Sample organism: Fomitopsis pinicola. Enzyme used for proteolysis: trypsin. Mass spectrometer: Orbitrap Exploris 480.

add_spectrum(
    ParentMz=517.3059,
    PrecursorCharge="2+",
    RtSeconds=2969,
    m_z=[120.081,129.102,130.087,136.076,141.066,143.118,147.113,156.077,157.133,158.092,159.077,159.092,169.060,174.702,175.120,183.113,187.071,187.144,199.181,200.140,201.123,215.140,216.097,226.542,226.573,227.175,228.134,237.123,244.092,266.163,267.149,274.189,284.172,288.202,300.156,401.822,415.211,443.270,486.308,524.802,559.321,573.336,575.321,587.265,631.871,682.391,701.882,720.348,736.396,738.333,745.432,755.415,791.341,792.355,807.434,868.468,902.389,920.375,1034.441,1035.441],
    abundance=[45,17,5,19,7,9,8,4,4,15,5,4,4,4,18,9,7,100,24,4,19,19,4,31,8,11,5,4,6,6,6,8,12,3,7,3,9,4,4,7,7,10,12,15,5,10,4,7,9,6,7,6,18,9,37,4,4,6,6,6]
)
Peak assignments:
Y immonium 136.076
y1-17 158.092
y1 175.120
a2 199.181
b2 227.175
y2 288.202
b4-18 443.270
y4 486.308
y5 573.336
y6 736.396
y7 807.434
Putative IDs:
1. LLAYSPTLR (confidence 99%)
PTMs: none | Calculated monoisotopic mass: 1032.5968 Da | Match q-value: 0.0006 | Neutral mass: 1032.597 Da